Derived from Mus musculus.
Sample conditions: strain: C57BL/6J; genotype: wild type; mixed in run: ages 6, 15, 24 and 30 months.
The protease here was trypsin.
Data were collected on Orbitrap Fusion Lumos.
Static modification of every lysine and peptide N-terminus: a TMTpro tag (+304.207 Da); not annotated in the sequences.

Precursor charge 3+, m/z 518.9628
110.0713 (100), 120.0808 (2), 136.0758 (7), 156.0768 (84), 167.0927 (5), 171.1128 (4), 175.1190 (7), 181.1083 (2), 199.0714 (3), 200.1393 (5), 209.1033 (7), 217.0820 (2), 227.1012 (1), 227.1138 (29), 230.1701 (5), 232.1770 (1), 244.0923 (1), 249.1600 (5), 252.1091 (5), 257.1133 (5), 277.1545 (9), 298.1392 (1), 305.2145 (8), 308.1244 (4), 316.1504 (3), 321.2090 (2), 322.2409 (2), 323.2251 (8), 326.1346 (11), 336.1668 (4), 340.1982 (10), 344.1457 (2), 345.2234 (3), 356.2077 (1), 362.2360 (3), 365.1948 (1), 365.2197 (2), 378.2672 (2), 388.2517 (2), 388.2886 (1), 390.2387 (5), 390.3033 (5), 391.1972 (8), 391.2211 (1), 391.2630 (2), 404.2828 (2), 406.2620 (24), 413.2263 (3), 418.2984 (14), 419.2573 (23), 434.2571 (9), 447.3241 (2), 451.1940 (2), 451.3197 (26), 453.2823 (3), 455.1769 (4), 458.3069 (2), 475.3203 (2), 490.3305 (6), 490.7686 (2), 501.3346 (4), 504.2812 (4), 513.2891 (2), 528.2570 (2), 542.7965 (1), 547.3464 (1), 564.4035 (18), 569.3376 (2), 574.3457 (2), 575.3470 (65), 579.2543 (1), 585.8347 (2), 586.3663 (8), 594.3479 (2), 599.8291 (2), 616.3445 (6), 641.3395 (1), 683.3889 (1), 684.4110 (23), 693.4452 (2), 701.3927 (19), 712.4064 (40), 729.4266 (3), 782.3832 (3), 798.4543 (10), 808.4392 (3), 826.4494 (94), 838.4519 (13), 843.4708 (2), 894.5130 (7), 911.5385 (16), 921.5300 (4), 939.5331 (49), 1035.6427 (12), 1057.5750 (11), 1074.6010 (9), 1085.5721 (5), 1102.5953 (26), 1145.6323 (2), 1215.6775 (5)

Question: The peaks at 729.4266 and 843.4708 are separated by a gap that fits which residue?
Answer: The step is 114.0442; asparagine (N) has residue mass 114.0429 and matches it.

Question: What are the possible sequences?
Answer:
#1 NVGHNIYILAH (prob. 99%)

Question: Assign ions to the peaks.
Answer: 156.0768: y1; 227.1138: y2; 340.1982: y3; 453.2823: y4; 616.3445: y5; 729.4266: y6; 365.2197: y6^2+; 843.4708: y7; 490.7686: y8^2+; 419.2573: b1; 575.3470: b3; 712.4064: b4; 826.4494: b5; 939.5331: b6; 1102.5953: b7; 1215.6775: b8; 209.1033: y2-H2O; 808.4392: b5-H2O; 921.5300: b6-H2O; 1085.5721: b7-NH3; 542.7965: b7-H2O^2+; 599.8291: b8-NH3^2+; 391.2630: a1; 490.3305: a2; 547.3464: a3; 684.4110: a4; 798.4543: a5; 911.5385: a6; 1074.6010: a7; 513.2891: p-NH3^3+; 249.1600: int. IY-CO; 252.1091: int. HN; 277.1545: int. IY; 365.1948: int. HNI; 390.2387: int. IYI; 391.1972: int. NIY; 504.2812: int. NIYI; 528.2570: int. HNIY; 110.0713: Imm-H; 136.0758: Imm-Y; 305.2145: cleaved tag

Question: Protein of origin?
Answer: Inositol 1,4,5-trisphosphate-gated calcium channel ITPR1 (Itpr1, P11881), residues 2150 to 2160.

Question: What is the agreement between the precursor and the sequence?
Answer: Error in ppm: +1.7 (calculated m/z 518.9619).